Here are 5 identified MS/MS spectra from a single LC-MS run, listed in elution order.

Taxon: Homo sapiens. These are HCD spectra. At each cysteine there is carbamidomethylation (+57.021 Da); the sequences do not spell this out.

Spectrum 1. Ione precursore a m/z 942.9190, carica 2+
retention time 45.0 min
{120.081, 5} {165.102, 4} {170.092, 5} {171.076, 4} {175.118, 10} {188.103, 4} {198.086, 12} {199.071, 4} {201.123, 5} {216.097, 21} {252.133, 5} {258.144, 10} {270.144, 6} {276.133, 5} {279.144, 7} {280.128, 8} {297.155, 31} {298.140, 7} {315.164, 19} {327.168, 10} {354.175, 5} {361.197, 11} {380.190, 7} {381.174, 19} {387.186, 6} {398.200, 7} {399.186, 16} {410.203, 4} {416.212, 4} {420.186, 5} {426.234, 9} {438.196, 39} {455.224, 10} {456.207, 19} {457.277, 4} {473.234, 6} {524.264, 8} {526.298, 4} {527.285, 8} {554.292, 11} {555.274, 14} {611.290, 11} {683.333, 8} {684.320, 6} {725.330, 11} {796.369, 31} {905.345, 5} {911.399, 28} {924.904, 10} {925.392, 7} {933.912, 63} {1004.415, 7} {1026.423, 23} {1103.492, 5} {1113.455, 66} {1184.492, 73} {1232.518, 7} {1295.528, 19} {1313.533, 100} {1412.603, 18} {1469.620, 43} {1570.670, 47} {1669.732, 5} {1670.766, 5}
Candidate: QSVTGVEASDDANSYWR, secure
Monoisotopic mass: 1883.8286 Da
Error: -2.7 ppm
Bonds covered: 15 of 16
Precursor neutral mass: 1883.823 Da
Fragment ions:
175.118	y1
361.197	y2
524.264	y3
611.290	y4
725.330	y5
796.369	y6
911.399	y7
1026.423	y8
1113.455	y9
1184.492	y10
1313.533	y11
1412.603	y12
1469.620	y13
1570.670	y14
1669.732	y15
216.097	b2
315.164	b3
416.212	b4
473.234	b5
1295.528	y11-H2O
198.086	b2-H2O
199.071	b2-NH3
297.155	b3-H2O
298.140	b3-NH3
398.200	b4-H2O
399.186	b4-NH3
455.224	b5-H2O
456.207	b5-NH3
554.292	b6-H2O
555.274	b6-NH3
683.333	b7-H2O
684.320	b7-NH3
188.103	a2
933.912	p-H2O²⁺
201.123	internal VT
258.144	internal VTG
387.186	internal TGVE

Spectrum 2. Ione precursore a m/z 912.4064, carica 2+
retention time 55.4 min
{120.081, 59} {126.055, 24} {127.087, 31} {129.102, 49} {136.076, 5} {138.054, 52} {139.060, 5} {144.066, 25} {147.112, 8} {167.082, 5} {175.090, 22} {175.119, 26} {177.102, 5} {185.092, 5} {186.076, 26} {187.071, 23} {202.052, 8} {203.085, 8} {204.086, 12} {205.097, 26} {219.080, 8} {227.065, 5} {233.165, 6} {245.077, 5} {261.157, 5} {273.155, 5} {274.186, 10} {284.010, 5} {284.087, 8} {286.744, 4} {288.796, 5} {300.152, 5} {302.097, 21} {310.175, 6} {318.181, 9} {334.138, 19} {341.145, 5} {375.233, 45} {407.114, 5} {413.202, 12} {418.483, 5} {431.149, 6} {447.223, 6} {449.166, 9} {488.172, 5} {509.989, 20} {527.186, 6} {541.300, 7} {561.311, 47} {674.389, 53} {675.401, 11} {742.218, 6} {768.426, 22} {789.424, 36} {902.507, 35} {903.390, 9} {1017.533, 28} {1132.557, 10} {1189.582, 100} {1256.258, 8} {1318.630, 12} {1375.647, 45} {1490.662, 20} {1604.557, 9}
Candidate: FGEDGEGDDLDLWTVR, secure
Monoisotopic mass: 1822.8010 Da
Error: -1.5 ppm
Bonds covered: 14 of 15
Precursor neutral mass: 1822.798 Da
Fragment ions:
175.119	y1
274.186	y2
375.233	y3
561.311	y4
674.389	y5
789.424	y6
902.507	y7
1017.533	y8
1132.557	y9
1189.582	y10
1318.630	y11
1375.647	y12
1490.662	y13
205.097	b2
334.138	b3
449.166	b4
431.149	b4-H2O
488.172	b5-H2O
177.102	a2
903.390	p-H2O²⁺
187.071	internal GE
227.065	internal ED-H2O
245.077	internal ED
284.087	internal GED-H2O
302.097	internal GED
120.081	imm. F

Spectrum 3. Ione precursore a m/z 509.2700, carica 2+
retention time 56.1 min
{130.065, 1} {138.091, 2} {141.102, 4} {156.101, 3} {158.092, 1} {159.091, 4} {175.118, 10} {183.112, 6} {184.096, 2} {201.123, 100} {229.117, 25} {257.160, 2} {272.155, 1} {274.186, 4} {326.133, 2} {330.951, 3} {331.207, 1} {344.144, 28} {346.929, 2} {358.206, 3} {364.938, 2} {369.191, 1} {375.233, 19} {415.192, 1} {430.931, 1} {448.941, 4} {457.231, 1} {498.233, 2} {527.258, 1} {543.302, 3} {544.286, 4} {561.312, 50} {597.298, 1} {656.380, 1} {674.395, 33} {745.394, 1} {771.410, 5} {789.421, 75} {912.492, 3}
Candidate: DLDLWTVR, secure
Monoisotopic mass: 1016.5291 Da
Error: -3.6 ppm
Bonds covered: 6 of 7
Precursor neutral mass: 1016.525 Da
Fragment ions:
175.118	y1
274.186	y2
375.233	y3
561.312	y4
674.395	y5
789.421	y6
229.117	b2
344.144	b3
457.231	b4
158.092	y1-NH3
257.160	y2-NH3
358.206	y3-NH3
543.302	y4-H2O
544.286	y4-NH3
272.155	y4-H2O²⁺
656.380	y5-H2O
771.410	y6-H2O
326.133	b3-H2O
201.123	a2
159.091	imm. W

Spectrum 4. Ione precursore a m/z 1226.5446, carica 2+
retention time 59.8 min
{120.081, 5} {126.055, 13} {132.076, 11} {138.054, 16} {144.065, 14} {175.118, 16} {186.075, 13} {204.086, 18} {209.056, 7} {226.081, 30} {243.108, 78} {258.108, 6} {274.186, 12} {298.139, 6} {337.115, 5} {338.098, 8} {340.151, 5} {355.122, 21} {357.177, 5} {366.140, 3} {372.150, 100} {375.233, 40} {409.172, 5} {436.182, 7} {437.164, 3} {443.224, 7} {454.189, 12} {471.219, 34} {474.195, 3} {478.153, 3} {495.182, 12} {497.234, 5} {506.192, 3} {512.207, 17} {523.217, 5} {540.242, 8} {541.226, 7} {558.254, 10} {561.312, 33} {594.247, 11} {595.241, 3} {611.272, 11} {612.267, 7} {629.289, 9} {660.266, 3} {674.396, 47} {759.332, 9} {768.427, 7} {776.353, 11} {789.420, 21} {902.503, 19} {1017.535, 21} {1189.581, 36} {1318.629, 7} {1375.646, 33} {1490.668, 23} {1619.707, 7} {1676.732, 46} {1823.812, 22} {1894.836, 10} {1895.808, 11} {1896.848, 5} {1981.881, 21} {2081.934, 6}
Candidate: NQEVSAFGEDGEGDDLDLWTVR, secure
Monoisotopic mass: 2451.0826 Da
Error: -3.3 ppm
Bonds covered: 19 of 21
Precursor neutral mass: 2451.075 Da
Fragment ions:
175.118	y1
274.186	y2
375.233	y3
561.312	y4
674.396	y5
789.420	y6
902.503	y7
1017.535	y8
1189.581	y10
1318.629	y11
1375.646	y12
1490.668	y13
1619.707	y14
1676.732	y15
1823.812	y16
1894.836	y17
1981.881	y18
243.108	b2
372.150	b3
471.219	b4
558.254	b5
629.289	b6
776.353	b7
226.081	b2-NH3
355.122	b3-NH3
454.189	b4-NH3
540.242	b5-H2O
541.226	b5-NH3
611.272	b6-H2O
759.332	b7-NH3
443.224	a4
258.108	internal QE
357.177	internal QEV
120.081	imm. F

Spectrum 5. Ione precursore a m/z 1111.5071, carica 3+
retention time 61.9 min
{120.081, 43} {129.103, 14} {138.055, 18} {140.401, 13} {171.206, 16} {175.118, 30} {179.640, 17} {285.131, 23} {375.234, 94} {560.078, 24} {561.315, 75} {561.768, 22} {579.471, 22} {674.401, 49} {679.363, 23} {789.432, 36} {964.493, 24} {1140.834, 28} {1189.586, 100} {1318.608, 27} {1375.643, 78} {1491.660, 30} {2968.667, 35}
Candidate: HFPSPLSNNQEVSAFGEDGEGDDLDLWTVR picked at isotope +1, probable
Monoisotopic mass: 3330.5065 Da
Bonds covered: 11 of 29
Precursor neutral mass: 3331.499 Da (M+1 peak)
Fragment ions:
175.118	y1
375.234	y3
561.315	y4
674.401	y5
789.432	y6
1189.586	y10
1318.608	y11
1375.643	y12
285.131	b2
679.363	b6
561.768	b10²⁺
1491.660	b14-NH3
120.081	imm. F